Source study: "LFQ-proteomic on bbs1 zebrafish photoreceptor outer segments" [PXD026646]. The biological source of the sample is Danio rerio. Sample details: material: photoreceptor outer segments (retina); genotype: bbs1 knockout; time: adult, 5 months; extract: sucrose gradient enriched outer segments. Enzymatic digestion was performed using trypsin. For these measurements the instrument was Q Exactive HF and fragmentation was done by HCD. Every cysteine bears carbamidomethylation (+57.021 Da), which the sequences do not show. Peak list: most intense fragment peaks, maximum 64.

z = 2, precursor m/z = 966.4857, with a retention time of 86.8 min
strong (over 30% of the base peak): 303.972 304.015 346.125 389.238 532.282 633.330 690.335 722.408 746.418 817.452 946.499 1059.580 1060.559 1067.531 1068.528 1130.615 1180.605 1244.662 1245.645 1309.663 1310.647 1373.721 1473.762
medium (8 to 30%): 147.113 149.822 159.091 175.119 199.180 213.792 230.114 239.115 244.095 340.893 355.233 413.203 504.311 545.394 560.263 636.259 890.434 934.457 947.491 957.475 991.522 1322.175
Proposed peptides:
1. ETDITQNALEALTGSNVR	almost certain
Elemental formula: C79H134N24O32
Precursor mass error: -1.4 ppm
Intensity explained: 39%
Source protein: NADPH:adrenodoxin oxidoreductase, mitochondrial (fdxr, E7FB58)
Position in protein: 205-222
Neutral mass: 1930.957 Da
Order taken from the database: E1-D3, G14-V17
Annotation:
175.119,y1
346.125,b3
532.282,y5
560.263,b5
633.330,y6
746.418,y7
817.452,y8
946.499,y9
957.475,parent-H2O++
1059.580,y10
1130.615,y11
1244.662,y12
1473.762,y14